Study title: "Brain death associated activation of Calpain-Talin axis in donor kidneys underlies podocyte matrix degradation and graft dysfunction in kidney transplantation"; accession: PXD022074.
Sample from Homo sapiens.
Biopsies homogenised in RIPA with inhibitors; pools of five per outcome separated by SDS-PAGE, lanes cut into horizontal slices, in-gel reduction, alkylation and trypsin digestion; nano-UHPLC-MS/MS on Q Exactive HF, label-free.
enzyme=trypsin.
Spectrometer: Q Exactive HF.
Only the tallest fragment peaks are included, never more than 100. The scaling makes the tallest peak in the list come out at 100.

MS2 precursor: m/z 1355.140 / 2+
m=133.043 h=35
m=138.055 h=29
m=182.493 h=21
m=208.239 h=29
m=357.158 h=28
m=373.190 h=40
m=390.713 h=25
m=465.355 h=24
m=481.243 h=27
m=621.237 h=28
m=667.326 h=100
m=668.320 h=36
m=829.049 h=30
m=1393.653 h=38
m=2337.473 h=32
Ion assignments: imm C(cam) 133.043 | b3 373.190 | y4 481.243 | y5 667.326 | y12 1393.653
Top candidate: LVC[Carbamidomethyl]LTLATDDVDPEGNESIWYNGK
Match probability: 60%
Could also be: none in contention